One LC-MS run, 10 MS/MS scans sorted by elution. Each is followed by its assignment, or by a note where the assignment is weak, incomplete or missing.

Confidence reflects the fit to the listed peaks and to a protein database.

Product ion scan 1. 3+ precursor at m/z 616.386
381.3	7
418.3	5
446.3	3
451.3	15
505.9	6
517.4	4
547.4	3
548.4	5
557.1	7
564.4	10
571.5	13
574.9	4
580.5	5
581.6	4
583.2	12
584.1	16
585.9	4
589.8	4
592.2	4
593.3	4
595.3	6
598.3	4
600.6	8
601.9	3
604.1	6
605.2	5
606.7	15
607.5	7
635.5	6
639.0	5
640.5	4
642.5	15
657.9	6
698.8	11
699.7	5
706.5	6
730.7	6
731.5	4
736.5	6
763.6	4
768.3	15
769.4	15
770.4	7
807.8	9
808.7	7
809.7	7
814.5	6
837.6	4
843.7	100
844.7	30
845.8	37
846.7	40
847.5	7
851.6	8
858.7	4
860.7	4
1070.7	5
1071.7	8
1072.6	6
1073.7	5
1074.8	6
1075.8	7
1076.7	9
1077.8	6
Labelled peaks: y1 +K[+304.2071] 451.3, y2 +L 564.4, y3 +A 635.5, y4 +A 706.5, y5 +M 837.6, b4++ 571.5, b5++ +A 606.7, b6++ +A 642.5, b7++ +L 698.8
Plausible peptides:
1. [+304.2071]-K[+304.2071]LC[+57.0215]MAALK[+304.2071] 0.90
Order not shown by the fragments: K1-C3

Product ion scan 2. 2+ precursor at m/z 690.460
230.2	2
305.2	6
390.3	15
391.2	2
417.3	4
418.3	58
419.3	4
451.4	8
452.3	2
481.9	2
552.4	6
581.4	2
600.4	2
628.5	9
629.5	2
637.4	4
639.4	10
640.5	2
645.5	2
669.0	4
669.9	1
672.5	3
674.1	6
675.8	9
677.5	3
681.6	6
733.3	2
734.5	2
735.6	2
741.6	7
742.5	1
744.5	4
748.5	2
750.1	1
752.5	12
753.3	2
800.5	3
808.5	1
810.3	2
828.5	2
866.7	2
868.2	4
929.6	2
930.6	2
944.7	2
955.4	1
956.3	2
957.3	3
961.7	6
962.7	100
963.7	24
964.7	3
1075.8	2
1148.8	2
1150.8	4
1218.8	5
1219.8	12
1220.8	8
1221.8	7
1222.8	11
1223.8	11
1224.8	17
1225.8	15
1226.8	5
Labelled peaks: y1 +K[+304.2071] 451.4, y2 +T 552.4, y3 +S 639.4, y4 +L 752.5, y6 +PI 962.7, b1 +[+304.2071]-L 418.3, b3 +PI 628.5, b4 +L 741.6, b5 +S 828.5, b6 +T 929.6, y4-H2O 734.5, y4-NH3 735.6, y6-H2O 944.7, a1 390.3, a3 600.4, a5 800.5, prec-H2O++ 681.6, b1 iso1 419.3, y1 iso1 452.3, b3 iso1 629.5, y3 iso1 640.5, b4 iso1 742.5, y4 iso1 753.3, y6 iso1 963.7
Plausible peptides:
1. [+304.2071]-LPILSTK[+304.2071] 0.95
Order not shown by the fragments: P2-I3

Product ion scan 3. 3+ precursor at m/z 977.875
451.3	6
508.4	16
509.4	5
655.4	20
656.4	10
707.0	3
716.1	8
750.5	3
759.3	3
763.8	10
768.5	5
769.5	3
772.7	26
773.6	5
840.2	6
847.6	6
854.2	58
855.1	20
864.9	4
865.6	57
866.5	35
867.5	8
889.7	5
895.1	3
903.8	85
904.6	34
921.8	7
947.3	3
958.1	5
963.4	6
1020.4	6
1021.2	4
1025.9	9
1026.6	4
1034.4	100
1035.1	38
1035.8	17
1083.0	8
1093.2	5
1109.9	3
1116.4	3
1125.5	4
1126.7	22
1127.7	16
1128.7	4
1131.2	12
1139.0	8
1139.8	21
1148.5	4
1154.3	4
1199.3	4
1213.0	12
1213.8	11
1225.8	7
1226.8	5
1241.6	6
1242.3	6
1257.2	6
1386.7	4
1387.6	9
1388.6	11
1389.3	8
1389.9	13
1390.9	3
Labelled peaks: y1 +K[+304.2071] 451.3, y2 +G 508.4, y3 +F 655.4, y4 +I 768.5, y5 +P 865.6, y7 +FN 1126.7, y8 +V 1225.8, b9++ 772.7, b10++ +Y 854.2, b13++ +VFN 1034.4, b16++ +PIF 1213.0, y4-H2O 750.5, y5-H2O 847.6, b9-H2O++ or b9-NH3++ 763.8, b11++ or y13++ 903.8, y2 iso1 509.4, y3 iso1 656.4, y4 iso1 769.5, y5 iso1 866.5, y7 iso1 1127.7, y8 iso1 1226.8
Plausible peptides:
1. [+304.2071]-DK[+304.2071]ESGMSSLYVFNPIFGK[+304.2071] 0.99
Order not shown by the fragments: D1-L9, F12-N13

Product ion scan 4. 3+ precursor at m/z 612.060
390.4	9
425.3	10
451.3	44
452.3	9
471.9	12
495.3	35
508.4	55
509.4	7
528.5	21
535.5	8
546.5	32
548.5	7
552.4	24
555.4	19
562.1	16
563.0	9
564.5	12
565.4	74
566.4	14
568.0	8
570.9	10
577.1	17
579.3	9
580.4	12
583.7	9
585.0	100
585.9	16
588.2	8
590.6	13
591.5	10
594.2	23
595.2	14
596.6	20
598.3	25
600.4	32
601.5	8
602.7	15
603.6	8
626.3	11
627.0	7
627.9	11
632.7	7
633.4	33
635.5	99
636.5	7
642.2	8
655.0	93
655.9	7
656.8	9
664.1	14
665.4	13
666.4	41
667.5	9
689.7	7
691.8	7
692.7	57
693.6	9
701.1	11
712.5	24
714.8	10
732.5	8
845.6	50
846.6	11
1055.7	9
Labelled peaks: y1 +K[+304.2071] 451.3, y2 +G 508.4, y3 +G 565.4, y4 +T 666.4, y7++ +PII 495.3, b4 732.5, b5 +I 845.6, b6++ +P 471.9, b7 +I 1055.7, b7++ 528.5, b8++ +I 585.0, b9++ +T 635.5, b10++ +G 664.1, b11++ +G 692.7, y3-NH3 548.5, b10-H2O++ 655.0, a1 or y5++ 390.4, y1 iso1 452.3, y2 iso1 509.4, y3 iso1 566.4, y4 iso1 667.5, b5 iso1 846.6
Plausible peptides:
1. [+304.2071]-LSLNIPIITGGK[+304.2071] 0.99
Order not shown by the fragments: L1-N4

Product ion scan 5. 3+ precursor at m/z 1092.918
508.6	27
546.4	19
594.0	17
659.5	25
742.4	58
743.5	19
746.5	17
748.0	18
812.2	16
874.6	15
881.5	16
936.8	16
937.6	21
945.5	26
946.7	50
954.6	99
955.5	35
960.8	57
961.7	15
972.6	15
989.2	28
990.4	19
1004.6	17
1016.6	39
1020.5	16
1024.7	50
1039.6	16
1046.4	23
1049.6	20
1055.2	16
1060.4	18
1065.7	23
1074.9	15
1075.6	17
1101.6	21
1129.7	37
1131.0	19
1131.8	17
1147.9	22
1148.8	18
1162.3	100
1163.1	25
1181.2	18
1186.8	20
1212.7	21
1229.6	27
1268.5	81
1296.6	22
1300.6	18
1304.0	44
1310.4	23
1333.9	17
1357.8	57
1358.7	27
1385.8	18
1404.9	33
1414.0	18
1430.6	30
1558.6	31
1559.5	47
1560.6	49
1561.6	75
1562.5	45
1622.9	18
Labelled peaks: y4 742.4, y6 +PD 954.6, y7 +F 1101.6, y8 +Q 1229.6, y10 +GA 1357.8, y11++ +H 748.0, y13 +GA 1622.9, y13++ 812.2, y16++ +ASY 972.6, y17++ +F 1046.4, y18++ +G 1074.9, y27++ 1430.6, b3 +[+304.2071]-LGA 546.4, b4 +L 659.5, b5 +S 746.5, b7 +GA 874.6, b8 +A 945.5, b9 +A 1016.6, b10 +L 1129.7, b11 +G 1186.8, b11++ 594.0, b12 +F 1333.9, b13 +A 1404.9, b18++ 960.8, b19++ +G 989.2, b20++ +A 1024.7, b22++ +QF 1162.3, b24++ +PD 1268.5, b25++ +A 1304.0, b27++ +YG 1414.0, y18-H2O++ 1065.7, y9 or y24-H2O++ 1300.6, y4 iso1 743.5, y6 iso1 955.5, y10 iso1 1358.7
Plausible peptides:
1. [+304.2071]-LGALSGAAALGFASYGAHGAQFPDAYGK[+304.2071] 0.99
Order not shown by the fragments: G2-A3, G6-A7, S14-Y15, G16-A17, P23-D24, Y26-G27

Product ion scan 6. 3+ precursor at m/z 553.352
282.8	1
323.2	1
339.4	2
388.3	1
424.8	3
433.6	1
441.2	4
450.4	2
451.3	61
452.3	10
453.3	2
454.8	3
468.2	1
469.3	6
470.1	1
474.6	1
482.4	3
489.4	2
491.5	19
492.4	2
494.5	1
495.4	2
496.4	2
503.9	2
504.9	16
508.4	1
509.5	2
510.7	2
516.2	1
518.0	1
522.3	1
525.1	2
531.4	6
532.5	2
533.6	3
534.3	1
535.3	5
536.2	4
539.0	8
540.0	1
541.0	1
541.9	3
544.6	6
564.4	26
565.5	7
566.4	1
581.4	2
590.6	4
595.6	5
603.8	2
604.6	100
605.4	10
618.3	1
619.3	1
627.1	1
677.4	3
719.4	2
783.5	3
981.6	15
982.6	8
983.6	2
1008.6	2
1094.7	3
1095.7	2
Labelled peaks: y1 +K[+304.2071] 451.3, y2 +I 564.4, b2 +[+304.2071]-LL 531.4, b4 +ST 719.4, b6 +FD 981.6, b6++ 491.5, b7 +L 1094.7, b8++ +I 604.6, b5-H2O++ 424.8, b6-H2O++ 482.4, b7-H2O++ 539.0, b8-H2O++ 595.6, y1 iso1 452.3, b2 iso1 532.5, y2 iso1 565.5, b6 iso1 982.6, b7 iso1 1095.7
Plausible peptides:
1. [+304.2071]-LLSTFDLIK[+304.2071] 0.98
Order not shown by the fragments: L1-L2, S3-T4, F5-D6

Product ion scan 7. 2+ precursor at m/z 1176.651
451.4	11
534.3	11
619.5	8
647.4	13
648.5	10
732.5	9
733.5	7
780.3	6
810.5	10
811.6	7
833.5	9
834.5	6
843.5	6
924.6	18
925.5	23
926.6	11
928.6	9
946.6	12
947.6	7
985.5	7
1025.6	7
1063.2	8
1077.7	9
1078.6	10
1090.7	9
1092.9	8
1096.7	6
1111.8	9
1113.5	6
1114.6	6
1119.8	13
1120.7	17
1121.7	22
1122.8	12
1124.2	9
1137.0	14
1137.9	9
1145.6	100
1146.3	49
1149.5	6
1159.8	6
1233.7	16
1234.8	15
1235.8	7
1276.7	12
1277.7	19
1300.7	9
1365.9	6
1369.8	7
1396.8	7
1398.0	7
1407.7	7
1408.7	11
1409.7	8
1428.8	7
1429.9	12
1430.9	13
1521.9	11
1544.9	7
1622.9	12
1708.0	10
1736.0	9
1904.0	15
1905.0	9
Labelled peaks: y1 +K[+304.2071] 451.4, y4 +MM[+15.9949]N 843.5, y6 +YI 1119.8, y9 +PVI 1428.8, b3 +[+304.2071]-SAA 534.3, b4 +I 647.4, b5 +Y 810.5, b6 +N 924.6, b8 +PV 1120.7, b9 +I 1233.7, b10 +Y 1396.8, b12-H2O 1622.9, a4 619.5, b9 iso1 1234.8, b10 iso1 1398.0
Plausible peptides:
1. [+304.2071]-SAAIYNPVIYIMM[+15.9949]NK[+304.2071] 0.50
2. [+304.2071]-SAAIYNPVIYIM[+15.9949]MNK[+304.2071] 0.40
These differ only in where the modification sits.

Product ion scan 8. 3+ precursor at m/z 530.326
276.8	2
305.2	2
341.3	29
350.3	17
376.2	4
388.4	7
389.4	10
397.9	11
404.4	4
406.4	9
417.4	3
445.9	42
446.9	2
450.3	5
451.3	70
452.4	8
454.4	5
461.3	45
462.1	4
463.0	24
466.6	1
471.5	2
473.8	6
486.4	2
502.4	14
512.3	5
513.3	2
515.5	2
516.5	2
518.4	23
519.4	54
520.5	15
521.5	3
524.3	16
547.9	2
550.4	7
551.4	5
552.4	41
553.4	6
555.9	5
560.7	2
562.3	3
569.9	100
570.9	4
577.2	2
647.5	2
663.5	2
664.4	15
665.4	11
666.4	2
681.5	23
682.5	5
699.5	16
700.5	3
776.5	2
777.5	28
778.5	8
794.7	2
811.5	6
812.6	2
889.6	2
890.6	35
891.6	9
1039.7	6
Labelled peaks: y1 +K[+304.2071] 451.3, y2 +T 552.4, y3 +F 699.5, y3++ 350.3, y4 +L 812.6, b3 +[+304.2071]-LMD 664.4, b4 +L 777.5, b4++ 389.4, b5 +L 890.6, b5++ 445.9, b6++ +F 519.4, b7++ +T 569.9, y3-H2O 681.5, y4-H2O++ 397.9, y5-H2O++ 454.4, prec-H2O+++ 524.3, y1 iso1 452.4, y2 iso1 553.4, y3 iso1 700.5, b4 iso1 778.5, b5 iso1 891.6
Plausible peptides:
1. [+304.2071]-LMDLLFTK[+304.2071] 0.99
Order not shown by the fragments: L1-D3

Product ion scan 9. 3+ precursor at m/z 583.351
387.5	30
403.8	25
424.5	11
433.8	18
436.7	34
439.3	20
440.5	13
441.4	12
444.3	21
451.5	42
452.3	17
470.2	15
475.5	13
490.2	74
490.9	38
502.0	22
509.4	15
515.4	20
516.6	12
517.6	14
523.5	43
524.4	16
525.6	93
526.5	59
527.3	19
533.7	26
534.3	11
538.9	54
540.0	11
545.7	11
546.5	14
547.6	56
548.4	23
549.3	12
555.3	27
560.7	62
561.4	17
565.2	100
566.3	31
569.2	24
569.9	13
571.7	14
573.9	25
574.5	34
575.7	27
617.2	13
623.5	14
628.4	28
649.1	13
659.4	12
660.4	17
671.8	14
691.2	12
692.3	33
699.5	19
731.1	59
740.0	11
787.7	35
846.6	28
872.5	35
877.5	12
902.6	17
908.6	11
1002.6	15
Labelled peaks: y4 515.4, y5 +L 628.4, y6 +A 699.5, y7 +F 846.6, b3 +[+304.2071]-LQN 660.4, b5 +LE 902.6, b6++ +F 525.6, b7++ +A 560.7, b10++ +LNL 731.1, b11++ +L 787.7
Plausible peptides:
1. [+304.2071]-LQNLEFALNLLR 0.90
Order not shown by the fragments: L1-N3, L4-E5, N9-L10

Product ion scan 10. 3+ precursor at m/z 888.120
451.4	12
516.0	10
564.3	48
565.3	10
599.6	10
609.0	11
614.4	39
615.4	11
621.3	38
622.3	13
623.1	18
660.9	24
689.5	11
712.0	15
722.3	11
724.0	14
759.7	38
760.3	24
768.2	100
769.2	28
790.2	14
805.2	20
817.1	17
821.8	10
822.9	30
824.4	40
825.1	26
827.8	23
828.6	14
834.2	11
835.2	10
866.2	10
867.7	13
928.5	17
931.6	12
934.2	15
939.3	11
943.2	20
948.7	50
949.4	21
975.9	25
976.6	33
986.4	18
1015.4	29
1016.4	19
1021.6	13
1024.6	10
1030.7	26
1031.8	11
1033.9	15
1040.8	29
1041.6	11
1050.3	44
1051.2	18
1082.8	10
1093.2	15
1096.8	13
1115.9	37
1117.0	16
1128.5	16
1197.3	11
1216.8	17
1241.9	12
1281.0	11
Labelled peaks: y4 564.3, y5 +G 621.3, y7 +C[+57.0215]F 928.5, y8 +S 1015.4, y9 +L 1128.5, y12++ +GNF 724.0, y13++ +W 817.1, b4 689.5, b7 +GGQ 931.6, b8 +V 1030.7, b12++ 768.2, b13++ +L 824.4, b16++ +SC[+57.0215]F 1021.6, b17++ +G 1050.3, y4 iso1 565.3, y5 iso1 622.3, y8 iso1 1016.4, b8 iso1 1031.8
Plausible peptides:
1. [+304.2071]-ALSLGGQVWGNFLSC[+57.0215]FGPEYR 0.99
Order not shown by the fragments: A1-L4, G5-Q7, G10-F12, C15-F16, P18-R21

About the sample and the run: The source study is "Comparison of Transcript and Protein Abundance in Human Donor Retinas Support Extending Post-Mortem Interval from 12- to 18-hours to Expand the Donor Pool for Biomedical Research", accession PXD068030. The sample was taken from Homo sapiens. Retina punches were lysed in SDS/TEAB by bead beating and sonication, then S-Trap trypsin digested and TMTpro 16-plex labelled. The mixture was split into 20 online high-pH fractions, then run on low-pH 140-min RP LC on an Orbitrap Eclipse with SPS-MS3. Sample conditions: material: retina (macular punch inferior to fovea); mixed in multiplex: post-mortem interval 12 h and 18 h, 7 donors; fraction: high pH fraction 40% acetonitrile. Proteins were proteolysed with trypsin. The fragmentation method was CID, and the measurements were made on Orbitrap Eclipse. Expect fragment mass errors of up to 0.5 m/z.